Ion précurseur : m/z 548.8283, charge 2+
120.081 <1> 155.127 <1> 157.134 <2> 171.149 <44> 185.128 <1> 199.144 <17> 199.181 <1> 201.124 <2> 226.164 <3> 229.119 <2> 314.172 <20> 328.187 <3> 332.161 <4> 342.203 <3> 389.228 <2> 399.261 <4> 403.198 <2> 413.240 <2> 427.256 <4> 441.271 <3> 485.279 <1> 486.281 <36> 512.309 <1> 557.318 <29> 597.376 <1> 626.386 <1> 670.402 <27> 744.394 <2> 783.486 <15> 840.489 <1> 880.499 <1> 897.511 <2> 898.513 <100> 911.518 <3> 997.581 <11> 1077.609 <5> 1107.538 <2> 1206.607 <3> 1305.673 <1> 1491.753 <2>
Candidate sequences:
  VVDLLAPYAK(+8): very strong
Modifications: a heavy SILAC label on K10 | Theoretical neutral mass: 1095.6419 Da | Error: +0.1 ppm | Backbone bonds with an ion: 9 of 9 | Neutral mass: 1095.642 Da
What each peak is: 155.13 y1 | 157.13 internal LA-CO | 171.15 a2 | 185.13 internal LA | 199.14 b2 | 201.12 internal DL-CO | 226.16 y2 | 229.12 internal DL | 314.17 b3 | 328.19 internal VDL | 332.16 internal APY | 342.20 internal DLL | 389.23 y3 | 399.26 a4 | 403.20 internal APYA | 413.24 internal DLLA | 427.26 b4 | 441.27 internal VDLL | 486.28 y4 | 557.32 y5 | 670.40 y6 | 783.49 y7 | 880.50 y8-H2O | 898.51 y8 | 997.58 y9

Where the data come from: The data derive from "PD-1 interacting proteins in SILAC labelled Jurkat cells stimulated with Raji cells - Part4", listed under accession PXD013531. The material is from Homo sapiens. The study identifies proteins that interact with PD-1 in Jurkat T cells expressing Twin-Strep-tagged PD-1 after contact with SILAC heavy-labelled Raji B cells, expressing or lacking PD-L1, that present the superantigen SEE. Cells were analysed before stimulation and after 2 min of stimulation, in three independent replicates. Recorded for this sample: strain: Jurkat T cells with heavy-labelled Raji B cells; material: PD-1-OST affinity-purified complexes from cell lysate; extract: Strep-Tactin affinity purification. The protease here was trypsin. Instrument used: Orbitrap Fusion Lumos. The software merged each recognised isotope cluster into one peak at charge 1.